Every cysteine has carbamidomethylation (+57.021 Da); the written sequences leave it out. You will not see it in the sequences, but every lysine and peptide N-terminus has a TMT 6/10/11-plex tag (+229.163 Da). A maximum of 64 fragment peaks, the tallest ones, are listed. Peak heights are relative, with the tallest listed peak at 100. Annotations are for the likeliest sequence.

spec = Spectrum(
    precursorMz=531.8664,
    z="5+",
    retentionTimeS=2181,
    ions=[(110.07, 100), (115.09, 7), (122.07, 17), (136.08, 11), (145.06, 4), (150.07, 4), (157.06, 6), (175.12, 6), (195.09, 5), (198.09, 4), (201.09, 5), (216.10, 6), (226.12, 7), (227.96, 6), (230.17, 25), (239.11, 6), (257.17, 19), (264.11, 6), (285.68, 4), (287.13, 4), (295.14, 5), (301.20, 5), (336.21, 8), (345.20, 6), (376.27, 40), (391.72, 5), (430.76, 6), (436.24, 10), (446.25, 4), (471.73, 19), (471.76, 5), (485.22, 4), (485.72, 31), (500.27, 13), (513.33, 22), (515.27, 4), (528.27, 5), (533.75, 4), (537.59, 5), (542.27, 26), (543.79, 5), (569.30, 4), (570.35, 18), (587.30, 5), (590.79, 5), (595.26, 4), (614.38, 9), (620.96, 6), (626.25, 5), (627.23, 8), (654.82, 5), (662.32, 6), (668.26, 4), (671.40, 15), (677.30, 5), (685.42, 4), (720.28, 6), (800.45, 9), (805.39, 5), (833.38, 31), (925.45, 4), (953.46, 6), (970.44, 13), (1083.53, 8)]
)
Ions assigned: 110.07: imm H | 145.06: int(SG) | 195.09: int(GH) | 198.09: int(QS-H2O) | 201.09: int(AE) | 216.10: int(QS) | 226.12: int(PQ) | 230.17: intact tag | 257.17: y2 2+ | 285.68: y3 2+ | 287.13: int(SGAA) | 336.21: y4 2+ | 376.27: y1 | 391.72: y5-H2O 2+ | 436.24: y6 2+ | 446.25: b2 | 471.76: y7 2+ | 485.72: b7 2+ | 500.27: y8 2+ | 513.33: y2 | 515.27: b3-H2O | 528.27: p-H2O 5+ | 533.75: b8-NH3 2+ | 542.27: b8 2+ | 543.79: y9 2+ | 570.35: y3 | 587.30: y10 2+ | 590.79: b9 2+ | 654.82: b10 2+ | 662.32: b4 | 671.40: y4 | 800.45: y5 | 805.39: a6 | 833.38: b6 | 970.44: b7 | 1083.53: b8
Candidate: SESEGNHLPQSSSSGAAETGHK, 0.99
PTMs: only the fixed ones
Molecular formula: C103[13C]8H177N31[15N]2O42
Bond coverage: 17 of 21

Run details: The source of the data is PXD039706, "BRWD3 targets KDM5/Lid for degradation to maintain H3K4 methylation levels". The sample under study is from Drosophila melanogaster. Sample details: material: embryos; time: 18-24 h after egg laying; extract: anti-HA immunoprecipitation; mixed conditions: BRWD3-HA IP and Oregon-R control IP, 3 replicates each. Digest: trypsin. Spectra were recorded on Orbitrap Fusion using HCD fragmentation.